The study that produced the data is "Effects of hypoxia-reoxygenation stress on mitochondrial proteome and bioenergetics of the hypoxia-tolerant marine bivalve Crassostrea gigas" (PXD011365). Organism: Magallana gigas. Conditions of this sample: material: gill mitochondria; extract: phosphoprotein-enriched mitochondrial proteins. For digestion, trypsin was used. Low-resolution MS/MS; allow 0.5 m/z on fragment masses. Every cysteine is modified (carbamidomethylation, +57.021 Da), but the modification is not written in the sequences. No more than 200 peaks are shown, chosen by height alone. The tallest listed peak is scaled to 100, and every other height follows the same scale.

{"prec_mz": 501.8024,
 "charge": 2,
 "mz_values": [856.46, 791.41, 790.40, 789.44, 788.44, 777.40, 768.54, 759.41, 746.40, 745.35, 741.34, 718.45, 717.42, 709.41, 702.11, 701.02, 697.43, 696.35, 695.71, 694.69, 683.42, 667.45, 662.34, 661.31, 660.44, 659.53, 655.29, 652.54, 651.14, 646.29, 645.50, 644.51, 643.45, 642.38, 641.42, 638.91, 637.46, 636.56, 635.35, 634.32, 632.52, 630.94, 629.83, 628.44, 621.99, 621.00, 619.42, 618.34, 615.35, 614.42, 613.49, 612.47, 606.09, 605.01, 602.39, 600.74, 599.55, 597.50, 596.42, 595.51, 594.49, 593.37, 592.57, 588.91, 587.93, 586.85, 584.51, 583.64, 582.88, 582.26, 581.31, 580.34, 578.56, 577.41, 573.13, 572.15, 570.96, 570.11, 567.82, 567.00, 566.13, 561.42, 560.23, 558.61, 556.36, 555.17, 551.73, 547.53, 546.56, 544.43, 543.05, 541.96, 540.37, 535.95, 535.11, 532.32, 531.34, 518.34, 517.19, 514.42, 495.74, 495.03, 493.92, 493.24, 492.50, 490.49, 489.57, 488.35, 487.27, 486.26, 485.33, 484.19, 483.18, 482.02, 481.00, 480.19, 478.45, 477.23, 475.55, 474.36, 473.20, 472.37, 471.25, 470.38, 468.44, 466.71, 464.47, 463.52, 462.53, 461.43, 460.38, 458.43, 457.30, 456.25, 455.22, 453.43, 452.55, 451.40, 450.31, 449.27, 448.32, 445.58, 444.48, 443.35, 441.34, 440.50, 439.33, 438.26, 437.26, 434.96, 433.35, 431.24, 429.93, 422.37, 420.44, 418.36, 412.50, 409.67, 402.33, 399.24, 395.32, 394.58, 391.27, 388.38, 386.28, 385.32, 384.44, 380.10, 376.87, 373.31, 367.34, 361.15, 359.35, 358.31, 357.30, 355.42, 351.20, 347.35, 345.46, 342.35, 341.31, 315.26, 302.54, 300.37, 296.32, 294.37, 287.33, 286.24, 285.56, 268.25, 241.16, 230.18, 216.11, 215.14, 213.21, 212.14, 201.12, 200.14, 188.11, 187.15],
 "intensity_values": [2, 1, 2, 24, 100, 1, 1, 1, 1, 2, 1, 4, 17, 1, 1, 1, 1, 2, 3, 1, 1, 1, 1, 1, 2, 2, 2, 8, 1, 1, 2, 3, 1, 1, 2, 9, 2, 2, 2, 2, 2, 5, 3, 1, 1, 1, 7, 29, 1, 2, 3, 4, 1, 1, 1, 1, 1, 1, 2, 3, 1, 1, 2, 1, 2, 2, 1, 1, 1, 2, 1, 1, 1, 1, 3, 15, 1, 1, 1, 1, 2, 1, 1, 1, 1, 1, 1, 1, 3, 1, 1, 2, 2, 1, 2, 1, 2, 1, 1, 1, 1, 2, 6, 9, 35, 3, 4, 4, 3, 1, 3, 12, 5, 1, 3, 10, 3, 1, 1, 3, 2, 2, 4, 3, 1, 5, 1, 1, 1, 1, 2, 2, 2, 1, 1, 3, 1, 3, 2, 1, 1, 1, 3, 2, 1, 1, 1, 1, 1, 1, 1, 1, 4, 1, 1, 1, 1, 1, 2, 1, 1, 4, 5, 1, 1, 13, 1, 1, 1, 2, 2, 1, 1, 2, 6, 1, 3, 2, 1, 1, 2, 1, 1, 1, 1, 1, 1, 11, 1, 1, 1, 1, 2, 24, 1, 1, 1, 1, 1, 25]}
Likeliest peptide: TLAVLNPFK
Certainty: high, 99%
Alternative assignments: -
Modified residues: none; Formula: C48H79N11O12; Matched intensity: 48%; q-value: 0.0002
Peak labels: 187.15 a2; 215.14 b2; 286.24 b3; 373.31 y3-H2O; 385.32 b4; 386.28 b4 isotope; 391.27 y3; 470.38 a5; 487.27 y4-H2O; 488.35 y4-NH3; 492.50 precursor-H2O^2; 612.47 b6; 618.34 y5; 619.42 y5 isotope; 717.42 y6; 718.45 y6 isotope; 788.44 y7; 789.44 y7 isotope; 856.46 b8